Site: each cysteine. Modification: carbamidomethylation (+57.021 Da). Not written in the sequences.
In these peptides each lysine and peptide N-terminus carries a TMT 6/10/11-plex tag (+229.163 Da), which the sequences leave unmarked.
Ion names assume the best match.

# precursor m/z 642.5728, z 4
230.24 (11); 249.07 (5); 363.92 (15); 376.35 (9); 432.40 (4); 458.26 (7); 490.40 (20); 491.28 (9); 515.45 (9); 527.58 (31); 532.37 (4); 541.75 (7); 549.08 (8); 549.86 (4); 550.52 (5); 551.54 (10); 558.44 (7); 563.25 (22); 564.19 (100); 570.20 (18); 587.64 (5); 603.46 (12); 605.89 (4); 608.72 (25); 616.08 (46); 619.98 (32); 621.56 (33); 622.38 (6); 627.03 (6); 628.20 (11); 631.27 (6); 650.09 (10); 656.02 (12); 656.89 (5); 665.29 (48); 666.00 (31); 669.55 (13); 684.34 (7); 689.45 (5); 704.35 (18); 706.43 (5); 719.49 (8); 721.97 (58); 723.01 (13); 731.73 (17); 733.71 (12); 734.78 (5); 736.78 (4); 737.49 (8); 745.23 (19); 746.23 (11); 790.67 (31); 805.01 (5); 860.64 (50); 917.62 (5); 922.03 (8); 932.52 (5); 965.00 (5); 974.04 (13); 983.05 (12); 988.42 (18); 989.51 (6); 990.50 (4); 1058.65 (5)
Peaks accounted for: y1 +K 376.35, y2 +N 490.40, y3 +L 603.46, y4 +T 704.35, y7++ +MED[Cation:Na] 551.54, y9++ +VE 665.29, y10++ +L 721.97, y11++ +H 790.67, y11+++ 527.58, y12+++ +Q 570.20, b2 +LD 458.26, b5 +SAE 745.23, b7 +DQ 988.42, b8++ +H 563.25, b9++ +L 619.98, b10++ +V 669.55, b11++ +E 733.71, b14++ +MED[Cation:Na] 932.52, b15++ +T 983.05, b15-H2O++ 974.04, b4 or y8++ 616.08, y2 M+1 491.28, b5 M+1 746.23, b7 M+1 989.51
Leading candidate: LDSAEDQHLVEMEDTLNK, carrying a sodium ion in place of a proton (+21.982 Da) at an undetermined site 90%
Protein's organism: Mus musculus
Precursor neutral mass: 2566.262 Da

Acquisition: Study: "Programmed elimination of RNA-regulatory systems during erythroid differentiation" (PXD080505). The study's record names Homo sapiens and Mus musculus. Conditions of this sample: material: sorted blood reticulocytes; method: TMT multiplexed, SPS-MS3 with FAIMS; fraction: BPRP fraction 06. The digestion used trypsin. The fragmentation method was CID. Fragment m/z values are accurate only to about 0.5.